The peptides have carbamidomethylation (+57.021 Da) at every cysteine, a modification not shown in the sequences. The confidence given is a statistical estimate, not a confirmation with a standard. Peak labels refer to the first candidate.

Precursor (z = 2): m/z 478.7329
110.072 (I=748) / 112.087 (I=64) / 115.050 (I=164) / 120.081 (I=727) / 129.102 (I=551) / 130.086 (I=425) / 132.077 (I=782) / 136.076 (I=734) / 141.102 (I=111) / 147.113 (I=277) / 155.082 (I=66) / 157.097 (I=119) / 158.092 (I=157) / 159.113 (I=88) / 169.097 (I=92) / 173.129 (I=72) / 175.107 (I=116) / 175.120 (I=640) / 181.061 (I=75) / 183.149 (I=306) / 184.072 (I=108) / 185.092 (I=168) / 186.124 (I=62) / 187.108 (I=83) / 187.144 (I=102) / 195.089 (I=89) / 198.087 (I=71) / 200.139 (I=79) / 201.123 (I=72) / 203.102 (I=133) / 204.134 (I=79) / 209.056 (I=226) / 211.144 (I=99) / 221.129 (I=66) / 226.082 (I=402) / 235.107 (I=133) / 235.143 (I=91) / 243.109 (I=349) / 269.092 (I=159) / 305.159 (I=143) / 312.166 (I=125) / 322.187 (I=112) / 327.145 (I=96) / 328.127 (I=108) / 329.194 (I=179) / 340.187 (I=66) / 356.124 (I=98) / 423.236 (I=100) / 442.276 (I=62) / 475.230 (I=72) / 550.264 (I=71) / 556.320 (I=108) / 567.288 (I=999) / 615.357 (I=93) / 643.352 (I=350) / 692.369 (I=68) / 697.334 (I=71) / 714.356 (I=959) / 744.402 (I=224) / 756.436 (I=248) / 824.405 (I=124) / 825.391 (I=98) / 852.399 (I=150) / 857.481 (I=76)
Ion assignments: y1 175.120; y2 322.187; y3 423.236; y5 567.288; y6 714.356; b2 243.109; y1-NH3 158.092; y2-NH3 305.159; y5-NH3 550.264; y6-NH3 697.334; y7-H2O 824.405; y7-NH3 825.391; b2-NH3 226.082; immonium R-NH3 112.087; immonium F 120.081
Interpretation: NQFSGTFR (99%)
Mods: none
Chemical formula: C42H61N13O13
Precursor error: +0.1 ppm
Bond coverage: 5 of 7
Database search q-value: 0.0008

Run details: Organisms in this study: Spodoptera frugiperda and Trichoplusia ni. Recorded for this sample: strain: Sf21; material: cells; extract: tryptic peptides, high pH reversed-phase prefractionated; method: MaxQuant Andromeda peak list, HCD FTMS. The digest was prepared with trypsin. These are deconvoluted peaks, so an ion of higher charge, the precursor included, can appear at its 1+ m/z.